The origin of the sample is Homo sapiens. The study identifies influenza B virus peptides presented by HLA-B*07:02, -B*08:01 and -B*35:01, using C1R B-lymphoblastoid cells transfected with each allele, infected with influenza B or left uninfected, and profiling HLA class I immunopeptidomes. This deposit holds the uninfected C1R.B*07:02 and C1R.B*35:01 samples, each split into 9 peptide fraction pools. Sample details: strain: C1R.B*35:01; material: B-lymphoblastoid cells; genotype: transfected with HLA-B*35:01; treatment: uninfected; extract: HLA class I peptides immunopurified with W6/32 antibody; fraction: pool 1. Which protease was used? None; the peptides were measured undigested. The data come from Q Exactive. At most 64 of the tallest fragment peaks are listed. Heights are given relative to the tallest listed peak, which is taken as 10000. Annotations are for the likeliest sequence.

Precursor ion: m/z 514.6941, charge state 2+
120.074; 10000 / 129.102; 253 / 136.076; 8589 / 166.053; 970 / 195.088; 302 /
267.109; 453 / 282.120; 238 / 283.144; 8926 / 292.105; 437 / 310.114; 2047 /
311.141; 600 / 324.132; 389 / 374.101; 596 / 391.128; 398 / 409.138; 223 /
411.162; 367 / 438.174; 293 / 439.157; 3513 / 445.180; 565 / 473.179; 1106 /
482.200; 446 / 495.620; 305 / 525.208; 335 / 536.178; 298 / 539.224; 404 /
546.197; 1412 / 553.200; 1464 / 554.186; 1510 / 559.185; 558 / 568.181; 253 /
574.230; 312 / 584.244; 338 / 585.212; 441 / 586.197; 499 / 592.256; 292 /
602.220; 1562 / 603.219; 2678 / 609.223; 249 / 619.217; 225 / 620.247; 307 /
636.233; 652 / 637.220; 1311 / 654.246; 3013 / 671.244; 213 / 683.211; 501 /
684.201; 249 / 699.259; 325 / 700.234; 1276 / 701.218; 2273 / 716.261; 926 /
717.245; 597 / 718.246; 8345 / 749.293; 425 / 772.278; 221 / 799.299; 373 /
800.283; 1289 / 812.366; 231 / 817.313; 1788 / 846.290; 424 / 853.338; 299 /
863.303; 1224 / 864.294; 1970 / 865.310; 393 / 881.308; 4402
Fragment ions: 166.053 [y(1)+], 409.138 [y(3)+], 546.197 [y(4)+], 603.219 [y(5)+], 718.246 [y(6)+], 881.308 [y(7)+], 311.141 [b(2)+], 620.247 [b(5)+], 749.293 [b(6)+], 391.128 [y(3)-H2O+], 482.200 [y(4)-CH4SO+], 539.224 [y(5)-CH4SO+], 585.212 [y(5)-H2O+], 586.197 [y(5)-NH3+], 654.246 [y(6)-CH4SO+], 700.234 [y(6)-H2O+], 701.218 [y(6)-NH3+], 817.313 [y(7)-CH4SO+], 863.303 [y(7)-H2O+], 283.144 [a(2)+], 195.088 [int(GH)], 267.109 [int(HE)], 310.114 [int(DGH)], 324.132 [int(GHE)], 438.174 [int(GHEN)], 439.157 [int(DGHE)], 473.179 [int(YDGH)], 136.076 [immonium Y]
Plausible peptides:
1. FYDGHENM[Oxidation]	0.99
Theoretical neutral mass: 1027.3705 Da
Error: +3.0 ppm
Share of listed intensity explained: 65%
From protein: Neurobeachin-like protein 1 (NBEAL1, Q6ZS30)
Protein's organism: Homo sapiens
Measured neutral mass: 1027.374 Da
Residues the ladder does not order: none